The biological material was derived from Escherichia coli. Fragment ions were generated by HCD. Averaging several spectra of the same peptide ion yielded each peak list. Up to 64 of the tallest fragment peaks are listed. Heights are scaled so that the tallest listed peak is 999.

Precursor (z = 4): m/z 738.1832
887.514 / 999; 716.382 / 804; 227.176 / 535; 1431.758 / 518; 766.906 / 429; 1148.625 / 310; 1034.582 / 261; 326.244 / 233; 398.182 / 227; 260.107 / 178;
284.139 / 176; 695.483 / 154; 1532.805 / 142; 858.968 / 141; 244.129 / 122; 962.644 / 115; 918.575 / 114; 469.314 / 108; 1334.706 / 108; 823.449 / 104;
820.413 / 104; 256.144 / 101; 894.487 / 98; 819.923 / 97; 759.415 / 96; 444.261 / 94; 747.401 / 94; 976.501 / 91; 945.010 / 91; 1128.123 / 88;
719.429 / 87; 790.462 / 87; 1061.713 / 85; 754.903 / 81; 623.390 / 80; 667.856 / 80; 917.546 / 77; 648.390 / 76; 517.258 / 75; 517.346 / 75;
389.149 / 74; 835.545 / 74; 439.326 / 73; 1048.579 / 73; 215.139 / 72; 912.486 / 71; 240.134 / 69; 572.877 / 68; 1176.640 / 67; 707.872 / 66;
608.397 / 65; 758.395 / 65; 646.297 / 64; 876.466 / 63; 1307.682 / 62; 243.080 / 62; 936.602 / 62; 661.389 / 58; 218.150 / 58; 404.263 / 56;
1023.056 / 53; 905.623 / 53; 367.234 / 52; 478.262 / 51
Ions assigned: {"y3 +TRK": 404.263, "y4 +I": 517.346, "y5 +M": 648.390, "y6 +A": 719.429, "y7 +A": 790.462, "y8 +P": 887.514, "y8^2": 444.261, "y9 +F": 1034.582, "y10 +N": 1148.625, "y11 +W": 1334.706, "y11^2": 667.856, "y12 +P": 1431.758, "y12^2": 716.382, "y13 +T": 1532.805, "y13^2": 766.906, "y14^2 +I": 823.449, "y15^2 +A": 858.968, "y16^2 +A": 894.487, "y17^2 +T": 945.010, "y19^2 +GV": 1023.056, "y21^2 +PI": 1128.123, "b2 +LI": 227.176, "b3 +V": 326.244, "b4 +I": 439.326, "b6 +KQ": 695.483, "b8 +PI": 905.623, "b9 +G": 962.644, "b10 +V": 1061.713, "y12-NH3^2": 707.872, "y13-NH3^2": 758.395, "b11-H2O^2": 572.877, "b12-H2O^2": 608.397, "IT internal": 215.139, "PAA internal": 240.134, "TAA internal": 244.129, "PW-CO internal": 256.144, "PW internal": 284.139, "PIGV internal": 367.234, "PWN internal": 398.182, "VIKQ internal": 469.314}
Leading candidate: LIVIKQPIGVTAAITPWNFPAAMITRK (confidence 99%)
PTMs: none
Molecular formula: C139H229N35O33S
Bond coverage: 21 of 26
Stretches of unproven order: K5-Q6, P7-I8, T25-K27